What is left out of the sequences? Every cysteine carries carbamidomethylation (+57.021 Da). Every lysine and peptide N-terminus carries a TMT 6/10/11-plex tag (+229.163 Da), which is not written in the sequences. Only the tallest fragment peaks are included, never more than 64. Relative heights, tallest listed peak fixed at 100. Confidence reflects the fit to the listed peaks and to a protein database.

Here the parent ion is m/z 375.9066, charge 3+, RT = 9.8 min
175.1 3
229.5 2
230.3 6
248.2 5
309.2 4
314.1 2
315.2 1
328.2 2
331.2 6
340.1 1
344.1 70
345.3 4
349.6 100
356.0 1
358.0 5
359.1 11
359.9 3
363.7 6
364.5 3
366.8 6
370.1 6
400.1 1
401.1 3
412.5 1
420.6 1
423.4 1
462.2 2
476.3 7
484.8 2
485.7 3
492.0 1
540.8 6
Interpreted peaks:
175.1 y1
363.7 y7^2
349.6 b6^2
476.3 b8^2
Leading candidate: AVAAVGRPR (very likely, 90%)
Modified residues: only the fixed ones; Elemental formula: C46[13C]4H89N16[15N]O12; Monoisotopic mass: 1124.6981 Da; Mass error: -0.1 ppm; Cleavages seen: 3 of 8; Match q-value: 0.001; Taxon: Mus musculus; Neutral mass: 1124.698 Da; Stretches of unproven order: A1-V2, A3-G6, R7-P8

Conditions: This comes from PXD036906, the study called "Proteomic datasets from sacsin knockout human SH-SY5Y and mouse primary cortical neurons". The sample is from Mus musculus. Digestion enzyme: trypsin. Ions fragmented via CID. MS2 resolution: low (0.5 m/z tolerance).